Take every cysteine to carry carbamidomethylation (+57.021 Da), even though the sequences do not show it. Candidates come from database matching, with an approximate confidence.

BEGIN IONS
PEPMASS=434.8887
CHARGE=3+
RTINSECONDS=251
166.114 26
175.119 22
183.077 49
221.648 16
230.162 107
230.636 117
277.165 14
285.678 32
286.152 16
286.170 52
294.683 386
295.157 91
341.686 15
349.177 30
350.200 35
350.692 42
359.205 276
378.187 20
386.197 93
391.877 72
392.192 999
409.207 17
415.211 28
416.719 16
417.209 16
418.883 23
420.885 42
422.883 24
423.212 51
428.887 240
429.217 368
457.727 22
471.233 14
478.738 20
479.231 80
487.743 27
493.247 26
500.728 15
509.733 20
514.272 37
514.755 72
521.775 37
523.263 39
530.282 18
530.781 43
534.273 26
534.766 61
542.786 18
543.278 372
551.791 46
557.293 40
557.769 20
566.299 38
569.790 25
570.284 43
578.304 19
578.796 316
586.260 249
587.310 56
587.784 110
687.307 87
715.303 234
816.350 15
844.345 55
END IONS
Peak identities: y4²⁺ at 294.683; y9-NH3²⁺ at 543.278; precursor-NH3³⁺ at 429.217; y10-NH3²⁺ at 578.796; y5²⁺ at 359.205; b6 at 586.260; precursor-H2O³⁺ at 428.887; b7 at 715.303; y3²⁺ at 230.162; a7 at 687.307; y10³⁺ at 391.877; y10²⁺ at 587.310; b8 at 844.345; y4-NH3²⁺ at 286.170; b2-H2O at 183.077; y9²⁺ at 551.791; y5-NH3²⁺ at 350.692; y8-H2O²⁺ at 514.272; y5-H2O²⁺ at 350.200; y4-H2O²⁺ at 285.678; y10-H2O²⁺ at 578.304; y9-H2O²⁺ at 542.786; ER internal at 286.152; y6²⁺ at 416.719; y3-NH3²⁺ at 221.648; a8 at 816.350; b9²⁺ at 500.728; b5 at 471.233
Best hit: (ac)-SAGGRDEERRK [0.99]
Modifications: acetylation on the N-terminus | Molecular formula: C50H87N21O20 | Theoretical neutral mass: 1301.6436 Da | Precursor error: +0.5 ppm

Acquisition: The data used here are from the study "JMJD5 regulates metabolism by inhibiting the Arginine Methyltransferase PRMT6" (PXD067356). Organisms in this study: Homo sapiens and Mus musculus. The study asks how the dioxygenase JMJD5 acts on its targets and identifies arginine hydroxylation of ISY1, which then inhibits PRMT6. These runs analyse ISY1 in the presence of wild-type or catalytically dead JMJD5, in triplicate, presumably to detect the JMJD5-dependent hydroxylation. Conditions of this sample: genotype: JMJD5 catalytically dead mutant. The digesting enzyme was trypsin. Fragment spectra were generated by HCD and measured on Orbitrap Fusion Lumos.